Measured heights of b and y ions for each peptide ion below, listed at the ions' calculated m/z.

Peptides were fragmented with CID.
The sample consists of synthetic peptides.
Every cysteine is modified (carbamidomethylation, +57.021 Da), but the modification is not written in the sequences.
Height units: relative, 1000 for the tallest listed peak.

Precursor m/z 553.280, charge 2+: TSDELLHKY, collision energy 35
* [182.081, 143] = y1
* [189.087, 247] = b2
* [304.114, 273] = b3
* [310.176, 974] = y2
* [337.205, 26] = y5++
* [401.727, 91] = y6++
* [433.157, 273] = b4
* [447.235, 1000] = y3
* [459.240, 961] = y7++
* [462.743, 675] = b8++
* [502.756, 818] = y8++
* [546.241, 143] = b5
* [560.319, 234] = y4
* [659.325, 234] = b6
* [673.403, 506] = y5
* [796.384, 779] = b7
* [802.446, 493] = y6
* [917.473, 883] = y7
* [924.479, 377] = b8
* [1004.505, 104] = y8

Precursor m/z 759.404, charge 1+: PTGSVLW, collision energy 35
* [256.129, 30] = b3
* [318.181, 30] = y2
* [343.161, 80] = b4
* [442.230, 280] = b5
* [555.314, 1000] = b6
* [561.303, 30] = y5
* [662.351, 20] = y6

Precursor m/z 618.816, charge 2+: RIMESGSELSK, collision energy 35
* [234.145, 290] = y2
* [270.192, 20] = b2
* [347.229, 250] = y3
* [401.233, 60] = b3
* [445.705, 20] = b8++
* [476.271, 40] = y4
* [484.224, 10] = y9++
* [502.247, 50] = b9++
* [530.276, 310] = b4
* [545.763, 120] = b10++
* [563.304, 30] = y5
* [674.329, 100] = b6
* [707.357, 210] = y7
* [761.361, 140] = b7
* [836.400, 30] = y8
* [890.404, 1000] = b8
* [967.440, 40] = y9
* [1003.488, 730] = b9
* [1080.524, 80] = y10
* [1090.520, 420] = b10

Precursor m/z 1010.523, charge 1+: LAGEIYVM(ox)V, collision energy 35
* [364.190, 90] = y3
* [371.193, 40] = b4
* [484.277, 60] = b5
* [527.253, 340] = y4
* [640.337, 110] = y5
* [647.340, 310] = b6
* [746.408, 1000] = b7
* [826.401, 120] = y7
* [893.444, 660] = b8
* [897.439, 20] = y8

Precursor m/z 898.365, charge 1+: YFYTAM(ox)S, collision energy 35
* [253.085, 50] = y2
* [311.139, 120] = b2
* [324.122, 60] = y3
* [425.170, 310] = y4
* [474.202, 60] = b3
* [575.250, 190] = b4
* [588.233, 670] = y5
* [646.287, 600] = b5
* [735.302, 30] = y6
* [793.323, 1000] = b6

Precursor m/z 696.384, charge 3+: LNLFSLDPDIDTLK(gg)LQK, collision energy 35
* [228.134, 260] = b2
* [275.171, 10] = y2
* [315.700, 10] = y4++
* [341.218, 240] = b3
* [388.255, 50] = y3
* [422.766, 30] = y6++
* [488.287, 100] = b4
* [536.822, 40] = y8++
* [575.319, 50] = b5
* [630.393, 100] = y4
* [642.862, 360] = y10++
* [688.403, 40] = b6
* [700.375, 40] = y11++
* [743.477, 40] = y5
* [756.917, 500] = y12++
* [800.433, 890] = y13++
* [803.430, 70] = b7
* [844.525, 50] = y6
* [850.449, 20] = b14++
* [873.967, 1000] = y14++
* [906.991, 10] = b15++
* [930.509, 590] = y15++
* [959.552, 90] = y7
* [971.020, 40] = b16++
* [987.531, 110] = y16++
* [1015.509, 30] = b9
* [1072.636, 20] = y8
* [1284.716, 60] = y10

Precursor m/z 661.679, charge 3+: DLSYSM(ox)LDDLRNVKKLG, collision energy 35
* [229.118, 40] = b2
* [316.150, 30] = b3
* [317.218, 20] = y3
* [464.309, 80] = y8++
* [521.822, 30] = y9++
* [566.246, 10] = b5
* [579.336, 120] = y10++
* [635.878, 20] = y11++
* [709.395, 50] = y12++
* [752.911, 360] = y13++
* [826.365, 10] = b7
* [834.443, 380] = y14++
* [877.959, 1000] = y15++
* [897.956, 10] = b15++

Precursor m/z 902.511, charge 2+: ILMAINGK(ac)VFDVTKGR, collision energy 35
* [358.216, 70] = b3
* [360.235, 50] = y3
* [429.253, 170] = b4
* [442.257, 20] = b8++
* [461.283, 230] = y4
* [491.791, 10] = b9++
* [542.337, 80] = b5
* [546.314, 20] = y9++
* [560.352, 450] = y5
* [565.326, 30] = b10++
* [574.825, 50] = y10++
* [622.839, 30] = b11++
* [631.846, 150] = y11++
* [656.380, 90] = b6
* [672.373, 70] = b12++
* [675.378, 280] = y6
* [688.388, 180] = y12++
* [713.401, 80] = b7
* [722.897, 40] = b13++
* [723.907, 200] = y13++
* [786.945, 70] = b14++
* [789.427, 640] = y14++
* [815.455, 60] = b15++
* [822.447, 550] = y7
* [845.969, 270] = y15++
* [883.507, 120] = b8
* [921.515, 410] = y8
* [982.575, 110] = b9
* [1091.621, 190] = y9
* [1129.644, 80] = b10
* [1148.642, 620] = y10
* [1244.671, 130] = b11
* [1262.685, 1000] = y11
* [1343.739, 60] = b12
* [1375.769, 270] = y12
* [1444.787, 20] = b13
* [1446.806, 110] = y13
* [1572.882, 10] = b14
* [1577.847, 70] = y14
* [1629.903, 50] = b15

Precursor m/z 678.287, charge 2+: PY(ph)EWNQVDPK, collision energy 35
* [244.166, 340] = y2
* [341.090, 60] = b2
* [359.193, 40] = y3
* [458.261, 20] = y4
* [470.132, 70] = b3
* [586.320, 30] = y5
* [629.761, 80] = y9++
* [656.212, 170] = b4
* [700.362, 40] = y6
* [770.255, 50] = b5
* [886.442, 50] = y7
* [898.313, 60] = b6
* [997.382, 80] = b7
* [1015.484, 90] = y8
* [1112.408, 1000] = b8
* [1209.461, 20] = b9

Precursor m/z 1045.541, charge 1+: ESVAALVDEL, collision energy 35
* [376.171, 20] = y3
* [458.225, 30] = b5
* [475.240, 20] = y4
* [571.309, 250] = b6
* [588.324, 160] = y5
* [659.361, 160] = y6
* [670.377, 400] = b7
* [730.398, 140] = y7
* [785.404, 380] = b8
* [829.467, 60] = y8
* [914.447, 1000] = b9

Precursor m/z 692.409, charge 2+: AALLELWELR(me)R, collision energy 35
* [256.166, 270] = b3
* [345.236, 60] = y2
* [369.250, 130] = b4
* [387.224, 60] = y5++
* [443.767, 1000] = y6++
* [458.320, 530] = y3
* [498.292, 330] = b5
* [508.288, 170] = y7++
* [564.830, 190] = y8++
* [587.362, 120] = y4
* [605.353, 70] = b10++
* [611.376, 320] = b6
* [621.372, 220] = y9++
* [656.890, 280] = y10++
* [773.442, 140] = y5
* [797.456, 190] = b7
* [886.526, 130] = y6
* [926.498, 240] = b8
* [1015.568, 80] = y7
* [1039.582, 150] = b9
* [1128.652, 30] = y8
* [1209.699, 990] = b10

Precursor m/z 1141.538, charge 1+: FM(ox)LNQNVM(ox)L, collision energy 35
* [408.195, 20] = b3
* [492.249, 20] = y4
* [522.238, 50] = b4
* [620.307, 80] = y5
* [650.297, 210] = b5
* [734.350, 130] = y6
* [764.340, 210] = b6
* [847.434, 250] = y7
* [863.408, 1000] = b7
* [994.470, 50] = y8
* [1010.443, 450] = b8

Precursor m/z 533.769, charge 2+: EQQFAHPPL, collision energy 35
* [229.155, 110] = y2
* [258.108, 30] = b2
* [326.207, 1000] = y3
* [386.167, 20] = b3
* [405.219, 160] = y7++
* [419.696, 20] = b7++
* [463.266, 520] = y4
* [468.222, 100] = b8++
* [469.248, 70] = y8++
* [604.273, 40] = b5
* [681.372, 470] = y6
* [741.331, 80] = b6
* [809.430, 130] = y7
* [935.437, 10] = b8

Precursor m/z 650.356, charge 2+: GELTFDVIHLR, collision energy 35
* [187.071, 20] = b2
* [288.203, 220] = y2
* [300.155, 120] = b3
* [376.724, 50] = y6++
* [401.203, 200] = b4
* [425.262, 760] = y3
* [450.259, 150] = y7++
* [500.782, 720] = y8++
* [506.759, 30] = b9++
* [538.346, 780] = y4
* [548.271, 290] = b5
* [557.324, 830] = y9++
* [563.301, 40] = b10++
* [621.846, 100] = y10++
* [637.414, 550] = y5
* [663.298, 50] = b6
* [752.441, 1000] = y6
* [762.367, 170] = b7
* [875.451, 130] = b8
* [899.510, 960] = y7
* [1000.557, 630] = y8
* [1012.510, 230] = b9
* [1113.641, 100] = y9
* [1125.594, 210] = b10